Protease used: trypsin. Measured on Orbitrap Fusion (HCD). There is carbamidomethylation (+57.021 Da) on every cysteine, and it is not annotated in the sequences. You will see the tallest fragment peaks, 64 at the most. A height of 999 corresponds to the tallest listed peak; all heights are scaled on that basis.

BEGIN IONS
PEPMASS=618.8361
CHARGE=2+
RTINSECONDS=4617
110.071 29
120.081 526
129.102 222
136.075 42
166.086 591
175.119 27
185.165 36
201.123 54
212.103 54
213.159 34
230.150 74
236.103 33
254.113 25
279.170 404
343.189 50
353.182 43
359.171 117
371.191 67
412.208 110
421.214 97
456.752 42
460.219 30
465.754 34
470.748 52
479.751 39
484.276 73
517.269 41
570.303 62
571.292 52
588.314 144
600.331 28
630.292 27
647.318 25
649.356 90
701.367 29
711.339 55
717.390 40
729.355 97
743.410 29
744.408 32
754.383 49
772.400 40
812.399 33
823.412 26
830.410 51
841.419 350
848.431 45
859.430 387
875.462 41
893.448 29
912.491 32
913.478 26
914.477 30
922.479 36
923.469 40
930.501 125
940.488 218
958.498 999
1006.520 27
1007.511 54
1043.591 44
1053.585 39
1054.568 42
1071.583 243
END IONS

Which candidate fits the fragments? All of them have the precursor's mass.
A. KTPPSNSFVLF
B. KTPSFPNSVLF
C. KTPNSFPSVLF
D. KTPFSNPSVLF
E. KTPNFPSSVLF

The peptide is KTPNFPSSVLF (E).

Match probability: 99%
Annotation:
immonium F 120.08
y1 166.09
int VL-CO 185.17
int PN 212.10
int VL 213.16
b2 230.15
y2 279.17
b6^2+ 343.19
int PNF 359.17
int PSSV 371.19
b8-H2O^2+ 421.21
int TPNF 460.22
b9-H2O^2+ 470.75
b9^2+ 479.75
int PSSVL 484.28
b5-H2O 570.30
b5-NH3 571.29
b5 588.31
int PNFPSS 630.29
y6 649.36
a7 744.41
b7-H2O 754.38
b7 772.40
b8-H2O 841.42
b8 859.43
y8-NH3 893.45
a9 930.50
b9-H2O 940.49
b9 958.50
y9 1007.51
a10 1043.59
b10 1071.58